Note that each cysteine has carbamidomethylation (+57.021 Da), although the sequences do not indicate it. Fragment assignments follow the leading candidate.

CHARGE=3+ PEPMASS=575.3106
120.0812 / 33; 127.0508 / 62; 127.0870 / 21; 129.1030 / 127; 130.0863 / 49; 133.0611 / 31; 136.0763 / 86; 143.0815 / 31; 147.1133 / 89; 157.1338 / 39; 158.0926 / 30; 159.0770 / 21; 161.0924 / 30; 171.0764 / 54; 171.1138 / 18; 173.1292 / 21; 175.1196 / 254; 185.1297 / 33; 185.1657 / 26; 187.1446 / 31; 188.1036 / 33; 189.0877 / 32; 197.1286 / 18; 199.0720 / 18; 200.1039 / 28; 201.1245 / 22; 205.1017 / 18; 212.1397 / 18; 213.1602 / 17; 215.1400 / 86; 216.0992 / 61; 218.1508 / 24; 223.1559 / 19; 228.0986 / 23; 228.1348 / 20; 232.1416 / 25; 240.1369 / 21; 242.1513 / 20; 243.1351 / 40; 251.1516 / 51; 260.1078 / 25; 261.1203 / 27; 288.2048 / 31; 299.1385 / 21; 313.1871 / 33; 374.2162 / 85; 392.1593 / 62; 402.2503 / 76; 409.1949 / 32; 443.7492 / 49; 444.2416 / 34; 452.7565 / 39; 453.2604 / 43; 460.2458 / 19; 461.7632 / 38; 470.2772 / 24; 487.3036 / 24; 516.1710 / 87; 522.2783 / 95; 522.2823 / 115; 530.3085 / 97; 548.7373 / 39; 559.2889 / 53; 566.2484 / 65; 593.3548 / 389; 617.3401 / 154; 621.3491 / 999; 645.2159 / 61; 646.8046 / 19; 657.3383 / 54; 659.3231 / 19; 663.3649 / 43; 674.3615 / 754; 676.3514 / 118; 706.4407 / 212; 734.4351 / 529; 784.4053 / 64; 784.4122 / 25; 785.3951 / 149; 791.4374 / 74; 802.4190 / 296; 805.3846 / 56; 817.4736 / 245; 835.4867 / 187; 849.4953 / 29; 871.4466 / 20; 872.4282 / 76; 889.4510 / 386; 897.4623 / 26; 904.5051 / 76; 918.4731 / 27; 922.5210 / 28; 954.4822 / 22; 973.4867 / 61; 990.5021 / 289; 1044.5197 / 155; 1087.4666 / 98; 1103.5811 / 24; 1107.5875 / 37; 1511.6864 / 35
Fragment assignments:
y1-NH3	158.0926
int(TS-CO)	161.0924
int(TS-H2O)	171.0764
y1	175.1196
int(LV-CO)	185.1657
int(IT-CO)	187.1446
int(SQ-CO)	188.1036
int(TS)	189.0877
int(IT-H2O)	197.1286
b3 2+	205.1017
int(LV)	213.1602
int(IT)	215.1400
int(SQ)	216.0992
int(QL)	242.1513
y2	288.2048
b3	409.1949
b8-H2O 2+	452.7565
b8-H2O 2+ isotope	453.2604
b8 2+	461.7632
b4	522.2783
y4	530.3085
a5	593.3548
y5	617.3401
b5	621.3491
y6-NH3	657.3383
y6	674.3615
a6	706.4407
b6	734.4351
y7-H2O	784.4053
y7-NH3	785.3951
y7	802.4190
b7-H2O	817.4736
b7	835.4867
y8-H2O	871.4466
y8-NH3	872.4282
y8	889.4510
b8-H2O	904.5051
b8	922.5210
y9-NH3	973.4867
y9	990.5021
y10	1103.5811
b10	1107.5875
Putative IDs:
1. HRDLVITSQGSNQLR (secure)
Theoretical neutral mass: 1722.9125 Da
Mass error: -1.5 ppm
Share of listed intensity explained: 70%
Protein match: Protein translocase subunit SecD (secD, A0A7H8UL54)
Protein's organism: Enterobacter cloacae
Neutral mass: 1722.910 Da
Order taken from the database: H1-D3, N12-Q13

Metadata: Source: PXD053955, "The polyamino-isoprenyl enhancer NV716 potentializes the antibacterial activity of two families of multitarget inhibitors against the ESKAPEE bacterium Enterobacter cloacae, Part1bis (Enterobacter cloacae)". Sample source (organism): Enterobacter cloacae. Experimental condition: strain: ATCC 23355; material: cell lysate; extract: streptavidin enrichment of click-labelled proteins. The proteins underwent trypsin digestion. Instrument: Q Exactive Plus. Fragment peaks have been charge-reduced to 1+ wherever their charge could be determined.